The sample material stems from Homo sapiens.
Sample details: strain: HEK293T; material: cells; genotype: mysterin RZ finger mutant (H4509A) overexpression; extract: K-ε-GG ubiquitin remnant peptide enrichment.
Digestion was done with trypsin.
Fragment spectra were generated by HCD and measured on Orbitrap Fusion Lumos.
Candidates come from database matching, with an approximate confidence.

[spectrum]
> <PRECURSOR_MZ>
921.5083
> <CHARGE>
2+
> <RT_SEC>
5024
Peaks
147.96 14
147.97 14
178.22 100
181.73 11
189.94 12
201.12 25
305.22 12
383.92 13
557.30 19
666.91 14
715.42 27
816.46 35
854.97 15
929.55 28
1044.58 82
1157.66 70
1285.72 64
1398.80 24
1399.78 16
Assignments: 1044.58: y9, 1157.66: y10, 1285.72: y11, 816.46: y7, 929.55: y8, 715.42: y6, 201.12: a2, 1398.80: y12, 557.30: b5
Proposed peptide: DISQLQIDLTGALGK(gg)R
Chance of being right: 90%
Modified residues: a diglycine remnant of ubiquitin on K15 | Calculated monoisotopic mass: 1841.0007 Da | Explained intensity: 63% | Backbone bonds with an ion: 7 of 15 | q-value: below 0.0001 | Protein: Tetratricopeptide repeat protein 27 (TTC27, Q6P3X3) | Location: 259-274 | Taxon: Homo sapiens | Neutral mass: 1841.002 Da | Residues whose order the peaks leave open: D1-Q4, G11-R16